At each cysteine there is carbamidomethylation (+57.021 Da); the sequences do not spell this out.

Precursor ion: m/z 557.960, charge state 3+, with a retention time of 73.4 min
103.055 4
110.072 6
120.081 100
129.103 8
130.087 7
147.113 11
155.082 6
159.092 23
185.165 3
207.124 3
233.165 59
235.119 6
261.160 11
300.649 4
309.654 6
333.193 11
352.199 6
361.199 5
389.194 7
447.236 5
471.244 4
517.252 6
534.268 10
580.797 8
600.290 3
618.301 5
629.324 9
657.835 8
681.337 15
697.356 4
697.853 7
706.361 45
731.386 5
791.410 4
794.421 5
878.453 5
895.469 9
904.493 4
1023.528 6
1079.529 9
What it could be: {"FLPGPHQTLFSNWK": 0.99}
Modifications: none
Share of listed intensity explained: 88%
Protein: Cytochrome P450 2J2 (CYP2J2, P51589)
Position in protein: 239-252
Taxon: Homo sapiens
Neutral mass: 1670.858 Da
Order taken from the database: F1-L2
Peak assignments: 147.113 y1; 333.193 y2; 447.236 y3; 534.268 y4; 681.337 y5; 794.421 y6; 895.469 y7; 1023.528 y8; 580.797 y9(2+); 629.324 y10(2+); 657.835 y11(2+); 706.361 y12(2+); 471.244 y12(3+); 261.160 b2; 878.453 b8; 129.103 y1-H2O; 130.087 y1-NH3; 697.356 y12-H2O(2+); 697.853 y12-NH3(2+); 233.165 a2; 155.082 internal PG; 207.124 internal PH-CO; 235.119 internal PH; 389.194 internal PGPH; 517.252 internal PGPHQ; 618.301 internal PGPHQT; 110.072 Imm-H; 120.081 Imm-F; 159.092 Imm-W

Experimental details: Sample: Homo sapiens. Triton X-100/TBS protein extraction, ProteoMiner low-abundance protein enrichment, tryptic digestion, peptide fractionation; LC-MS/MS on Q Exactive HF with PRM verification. The digestion used trypsin. Fragmentation method: HCD.